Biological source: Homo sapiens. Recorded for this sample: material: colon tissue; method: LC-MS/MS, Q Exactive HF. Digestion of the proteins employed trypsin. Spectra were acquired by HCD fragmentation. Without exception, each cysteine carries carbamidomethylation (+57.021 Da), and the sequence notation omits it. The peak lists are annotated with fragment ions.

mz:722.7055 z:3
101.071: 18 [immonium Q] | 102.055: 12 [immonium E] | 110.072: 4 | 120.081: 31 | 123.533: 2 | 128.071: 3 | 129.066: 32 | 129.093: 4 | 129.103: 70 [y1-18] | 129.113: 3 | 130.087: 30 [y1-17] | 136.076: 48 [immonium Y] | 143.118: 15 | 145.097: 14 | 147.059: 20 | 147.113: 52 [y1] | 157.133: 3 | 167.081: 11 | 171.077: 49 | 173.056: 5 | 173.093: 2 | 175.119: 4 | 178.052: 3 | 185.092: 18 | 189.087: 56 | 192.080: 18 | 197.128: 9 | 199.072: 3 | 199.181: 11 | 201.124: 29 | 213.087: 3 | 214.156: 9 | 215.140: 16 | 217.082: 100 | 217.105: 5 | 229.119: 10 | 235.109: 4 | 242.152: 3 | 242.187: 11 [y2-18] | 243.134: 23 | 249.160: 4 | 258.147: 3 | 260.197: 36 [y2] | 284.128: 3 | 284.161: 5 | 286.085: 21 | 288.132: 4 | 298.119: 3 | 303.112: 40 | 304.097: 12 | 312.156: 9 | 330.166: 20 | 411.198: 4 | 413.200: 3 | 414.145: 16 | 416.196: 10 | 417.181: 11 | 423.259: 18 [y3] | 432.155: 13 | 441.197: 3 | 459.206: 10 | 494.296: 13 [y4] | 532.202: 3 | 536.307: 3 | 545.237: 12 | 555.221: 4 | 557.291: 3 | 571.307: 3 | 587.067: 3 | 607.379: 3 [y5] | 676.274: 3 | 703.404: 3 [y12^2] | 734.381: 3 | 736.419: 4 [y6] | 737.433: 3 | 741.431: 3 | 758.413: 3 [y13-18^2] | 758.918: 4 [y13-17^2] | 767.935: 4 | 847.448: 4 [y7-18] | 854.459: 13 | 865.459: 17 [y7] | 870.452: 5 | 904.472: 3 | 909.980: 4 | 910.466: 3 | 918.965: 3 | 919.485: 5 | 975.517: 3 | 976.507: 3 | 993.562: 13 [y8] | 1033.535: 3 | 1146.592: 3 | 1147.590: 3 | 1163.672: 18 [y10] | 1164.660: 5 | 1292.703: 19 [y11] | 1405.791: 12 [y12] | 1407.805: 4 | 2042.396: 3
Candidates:
1. (+43.01)-TDLEMQIEGLKEELAYLK - 95%
PTMs: carbamylation on the N-terminus; Chemical formula: C95H156N22O33S; Bond coverage: 11 of 17; Source protein: Keratin, type I cytoskeletal 19 (KRT19, P08727); Location: 198-215; Species: Homo sapiens; Precursor neutral mass: 2165.095 Da